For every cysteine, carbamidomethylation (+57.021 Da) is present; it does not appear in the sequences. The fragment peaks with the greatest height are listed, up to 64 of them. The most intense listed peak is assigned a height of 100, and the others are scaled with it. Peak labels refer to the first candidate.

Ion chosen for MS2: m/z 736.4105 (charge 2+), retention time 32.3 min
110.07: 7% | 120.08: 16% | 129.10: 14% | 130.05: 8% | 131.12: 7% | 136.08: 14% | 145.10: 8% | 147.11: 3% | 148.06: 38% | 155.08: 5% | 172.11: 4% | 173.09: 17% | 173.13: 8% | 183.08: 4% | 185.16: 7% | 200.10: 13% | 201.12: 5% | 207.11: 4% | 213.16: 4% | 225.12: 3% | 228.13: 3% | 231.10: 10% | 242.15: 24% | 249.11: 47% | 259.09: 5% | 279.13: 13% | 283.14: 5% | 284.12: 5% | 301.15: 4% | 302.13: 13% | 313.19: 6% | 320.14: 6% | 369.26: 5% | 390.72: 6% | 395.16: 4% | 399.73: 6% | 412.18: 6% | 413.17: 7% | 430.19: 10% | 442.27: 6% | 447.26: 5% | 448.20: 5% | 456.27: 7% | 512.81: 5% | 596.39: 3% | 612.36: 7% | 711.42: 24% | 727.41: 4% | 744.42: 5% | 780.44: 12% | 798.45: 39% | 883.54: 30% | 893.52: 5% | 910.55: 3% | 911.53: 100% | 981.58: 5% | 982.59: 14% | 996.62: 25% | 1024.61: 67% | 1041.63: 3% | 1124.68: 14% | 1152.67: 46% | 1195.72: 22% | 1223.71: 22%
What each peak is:
130.05  y_1-18
145.10  internal-AT-28
148.06  y_1
155.08  internal-AT-18
172.11  internal-QA-28
173.09  internal-AT
173.13  internal-SI-28
185.16  a_2
200.10  internal-QA
201.12  internal-SI
213.16  b_2
228.13  internal-LN
231.10  y_2-18
242.15  internal-LQ
249.11  y_2
283.14  internal-QAT-18
301.15  internal-QAT
302.13  y_3-18
313.19  internal-LQA
320.14  y_3
369.26  b_3
390.72  b_7-18^2
399.73  b_7^2
430.19  y_4-18
447.26  b_8-18^2
448.20  y_4
456.27  b_8^2
512.81  b_9^2
596.39  b_5
612.36  b_11^2
711.42  b_6
727.41  prec-18^2
780.44  b_7-18
798.45  b_7
883.54  a_8
893.52  b_8-18
911.53  b_8
996.62  a_9
1024.61  b_9
1124.68  a_10
1152.67  b_10
1195.72  a_11
1223.71  b_11
Best match: IVRLNDSILQATE
Est. probability: 99%
Alternative assignments: none close
Modified residues: none | Formula: C63H110N18O22 | Bond coverage: 10 of 12 | Observed mass: 1470.806 Da

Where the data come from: The material is from Homo sapiens. Conditions of this sample: material: B cell receptor immunoglobulin (gel band); isotype: IgM. Enzyme: Glu-C. Mass spectrometer: Orbitrap Exploris 480.